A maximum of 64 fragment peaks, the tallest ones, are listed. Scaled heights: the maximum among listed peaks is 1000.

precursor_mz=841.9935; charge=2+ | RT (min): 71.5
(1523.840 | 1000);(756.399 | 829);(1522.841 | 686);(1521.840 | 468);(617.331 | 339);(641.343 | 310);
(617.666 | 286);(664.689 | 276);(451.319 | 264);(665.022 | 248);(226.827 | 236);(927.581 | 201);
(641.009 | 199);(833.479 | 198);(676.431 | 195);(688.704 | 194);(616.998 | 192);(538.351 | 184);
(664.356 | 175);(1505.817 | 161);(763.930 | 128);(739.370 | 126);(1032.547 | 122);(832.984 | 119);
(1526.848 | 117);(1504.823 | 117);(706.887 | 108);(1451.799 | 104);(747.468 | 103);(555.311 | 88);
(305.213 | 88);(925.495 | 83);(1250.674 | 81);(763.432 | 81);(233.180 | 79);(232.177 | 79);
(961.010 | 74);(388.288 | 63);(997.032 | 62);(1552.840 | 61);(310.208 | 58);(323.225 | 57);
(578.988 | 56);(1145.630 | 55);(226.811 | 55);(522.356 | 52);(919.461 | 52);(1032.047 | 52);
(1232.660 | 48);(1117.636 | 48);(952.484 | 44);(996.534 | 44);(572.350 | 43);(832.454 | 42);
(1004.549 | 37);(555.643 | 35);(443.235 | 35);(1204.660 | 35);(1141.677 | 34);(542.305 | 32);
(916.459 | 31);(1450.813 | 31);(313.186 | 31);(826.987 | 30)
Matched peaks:
- tag ion, 305.213
- b4, 443.235
- y1, 451.319
- y2, 538.351
- b5, 542.305
- b7-NH3, 739.370
- b7, 756.399
- precursor-H2O++, 832.984
- precursor-NH3++, 833.479
- b8, 919.461
- y5, 927.581
- a9, 1004.549
- b9, 1032.547
- a10, 1117.636
- y7, 1141.677
- b10, 1145.630
- a11, 1204.660
- b11, 1232.660
Top hit: RAQSVVDYLISK(+304.21)
P(correct): 0.99
Also possible: nothing close
Calculated mass: 1681.9688 Da; Mass error: +2.2 ppm; Intensity explained: 26%; Backbone bonds with an ion: 7 of 11; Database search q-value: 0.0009

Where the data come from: Peptides were produced with trypsin as the protease. Spectra were acquired on Orbitrap Fusion Lumos.